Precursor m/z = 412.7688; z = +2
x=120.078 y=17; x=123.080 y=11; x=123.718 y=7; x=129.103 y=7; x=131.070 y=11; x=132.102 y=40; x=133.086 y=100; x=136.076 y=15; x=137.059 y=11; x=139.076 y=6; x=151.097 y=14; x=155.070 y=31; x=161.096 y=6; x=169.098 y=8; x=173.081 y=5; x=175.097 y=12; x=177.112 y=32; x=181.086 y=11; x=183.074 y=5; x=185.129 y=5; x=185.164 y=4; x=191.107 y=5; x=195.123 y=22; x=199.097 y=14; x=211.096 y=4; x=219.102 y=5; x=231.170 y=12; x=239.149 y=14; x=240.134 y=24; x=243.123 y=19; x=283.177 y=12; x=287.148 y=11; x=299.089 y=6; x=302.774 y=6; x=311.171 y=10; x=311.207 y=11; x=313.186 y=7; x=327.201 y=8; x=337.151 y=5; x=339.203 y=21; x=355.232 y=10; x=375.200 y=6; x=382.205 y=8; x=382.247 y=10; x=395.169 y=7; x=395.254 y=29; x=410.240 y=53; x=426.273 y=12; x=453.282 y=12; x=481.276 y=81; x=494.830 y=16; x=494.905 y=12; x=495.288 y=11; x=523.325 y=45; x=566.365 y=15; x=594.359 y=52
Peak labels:
132.102,y1+
169.098,b2+
231.170,y2+
240.134,b3+
283.177,a4+
311.171,b4+
313.186,internal AAVA
339.203,internal PAAV
355.232,internal AVAL
382.247,a5+
410.240,b5+
453.282,a6+
481.276,b6+
523.325,internal PAAVAL
566.365,a7+
594.359,b7+
Potential peptides:
- APAAVALVL, fair, 80%
- PGAIAAIVI, speculative, 20%
More than one peptide fits the precursor and some of the fragments.
Precursor neutral mass: 823.523 Da

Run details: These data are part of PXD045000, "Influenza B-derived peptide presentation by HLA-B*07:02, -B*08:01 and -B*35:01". The sample comes from Homo sapiens. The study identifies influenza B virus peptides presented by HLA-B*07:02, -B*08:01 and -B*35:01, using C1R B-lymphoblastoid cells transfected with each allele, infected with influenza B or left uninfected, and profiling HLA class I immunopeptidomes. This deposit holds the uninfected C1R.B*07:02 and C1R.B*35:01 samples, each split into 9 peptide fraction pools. Sample conditions: strain: C1R.B*35:01; material: B-lymphoblastoid cells; genotype: transfected with HLA-B*35:01; treatment: uninfected; extract: HLA class I peptides immunopurified with W6/32 antibody; fraction: pool 8. Measurement was carried out with no protease digestion. The spectra were recorded on Q Exactive.